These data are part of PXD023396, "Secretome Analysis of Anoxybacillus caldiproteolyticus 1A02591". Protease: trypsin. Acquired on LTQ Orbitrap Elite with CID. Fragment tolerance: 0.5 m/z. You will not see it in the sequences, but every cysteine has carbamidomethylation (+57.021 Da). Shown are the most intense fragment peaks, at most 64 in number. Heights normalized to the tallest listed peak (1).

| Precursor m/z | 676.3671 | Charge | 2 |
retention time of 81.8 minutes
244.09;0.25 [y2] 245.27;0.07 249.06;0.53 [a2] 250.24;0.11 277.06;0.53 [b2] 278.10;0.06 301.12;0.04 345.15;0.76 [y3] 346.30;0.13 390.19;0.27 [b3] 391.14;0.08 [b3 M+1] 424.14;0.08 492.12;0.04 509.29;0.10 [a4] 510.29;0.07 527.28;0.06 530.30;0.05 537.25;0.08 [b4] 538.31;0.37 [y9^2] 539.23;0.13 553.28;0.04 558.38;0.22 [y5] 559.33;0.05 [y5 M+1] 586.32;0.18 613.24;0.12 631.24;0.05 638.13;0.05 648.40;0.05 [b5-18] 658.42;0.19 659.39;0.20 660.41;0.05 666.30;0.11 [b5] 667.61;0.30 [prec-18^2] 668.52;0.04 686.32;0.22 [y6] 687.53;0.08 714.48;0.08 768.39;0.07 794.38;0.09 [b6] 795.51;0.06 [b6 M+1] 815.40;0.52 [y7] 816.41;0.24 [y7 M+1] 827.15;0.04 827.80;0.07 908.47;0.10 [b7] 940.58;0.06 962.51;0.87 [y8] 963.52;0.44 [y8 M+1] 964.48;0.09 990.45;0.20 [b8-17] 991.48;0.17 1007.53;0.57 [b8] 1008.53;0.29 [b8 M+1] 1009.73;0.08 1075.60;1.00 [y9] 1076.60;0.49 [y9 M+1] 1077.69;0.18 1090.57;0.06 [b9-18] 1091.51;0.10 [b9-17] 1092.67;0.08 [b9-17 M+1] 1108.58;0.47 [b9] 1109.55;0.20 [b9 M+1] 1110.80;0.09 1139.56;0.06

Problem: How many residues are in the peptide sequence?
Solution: 11 residues.

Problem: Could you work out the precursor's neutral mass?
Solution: 1350.720 Da, from (m/z − 1.00728) × 2.

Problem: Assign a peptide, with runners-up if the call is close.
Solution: YILFEQNVTPK 99%

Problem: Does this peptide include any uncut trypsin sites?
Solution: There are none.

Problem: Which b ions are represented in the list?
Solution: b2, b3, b4, b5, b6, b7, b8 and b9.

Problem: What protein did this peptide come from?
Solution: Zinc transport system substrate-binding protein (HNR31_000658, A0A7W0BWV6), residues 260 to 270.